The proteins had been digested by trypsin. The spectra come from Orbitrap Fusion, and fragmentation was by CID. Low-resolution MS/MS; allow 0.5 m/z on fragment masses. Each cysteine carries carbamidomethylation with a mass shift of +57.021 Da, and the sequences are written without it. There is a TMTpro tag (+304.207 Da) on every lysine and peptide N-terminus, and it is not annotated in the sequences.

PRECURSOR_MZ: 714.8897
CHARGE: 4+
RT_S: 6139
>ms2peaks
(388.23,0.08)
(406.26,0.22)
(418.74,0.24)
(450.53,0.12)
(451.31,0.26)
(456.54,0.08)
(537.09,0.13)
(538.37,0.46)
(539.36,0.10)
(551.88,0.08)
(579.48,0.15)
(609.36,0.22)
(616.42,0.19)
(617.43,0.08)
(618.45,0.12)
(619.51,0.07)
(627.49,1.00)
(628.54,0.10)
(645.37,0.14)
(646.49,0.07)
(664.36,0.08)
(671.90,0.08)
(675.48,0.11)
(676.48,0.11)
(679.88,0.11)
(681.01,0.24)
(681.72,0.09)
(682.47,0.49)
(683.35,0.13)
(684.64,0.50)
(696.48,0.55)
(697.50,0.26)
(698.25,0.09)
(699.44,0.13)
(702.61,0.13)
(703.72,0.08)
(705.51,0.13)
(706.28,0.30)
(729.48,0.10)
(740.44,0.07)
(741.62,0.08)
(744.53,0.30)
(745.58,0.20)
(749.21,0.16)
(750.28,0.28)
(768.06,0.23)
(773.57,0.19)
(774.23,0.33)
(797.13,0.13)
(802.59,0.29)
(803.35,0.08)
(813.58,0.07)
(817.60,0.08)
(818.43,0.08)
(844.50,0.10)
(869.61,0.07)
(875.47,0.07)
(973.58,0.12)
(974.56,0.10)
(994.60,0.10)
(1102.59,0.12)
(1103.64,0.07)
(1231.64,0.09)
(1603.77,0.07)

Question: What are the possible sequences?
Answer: TPLLDEEEEENPDKASK, probability 0.99

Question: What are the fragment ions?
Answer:
b1 406.26
y1 451.31
y2 538.37
y2+i 539.36
b7^2 551.88
y3 609.36
b3 or b8^2 616.42
y6^2 627.49
b9^2 681.01
y7^2 684.64
b4 729.48
y8^2 749.21
b11^2 802.59
y9^2 813.58
b5 844.50
b6 973.58
b7 1102.59
b7+i 1103.64
b8 1231.64
b11 1603.77

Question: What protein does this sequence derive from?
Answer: Plasma membrane calcium-transporting ATPase 4 (ATP2B4, P23634), residues 1181 to 1197.

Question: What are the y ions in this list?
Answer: y1, y2, y3, y6, y7, y8 and y9.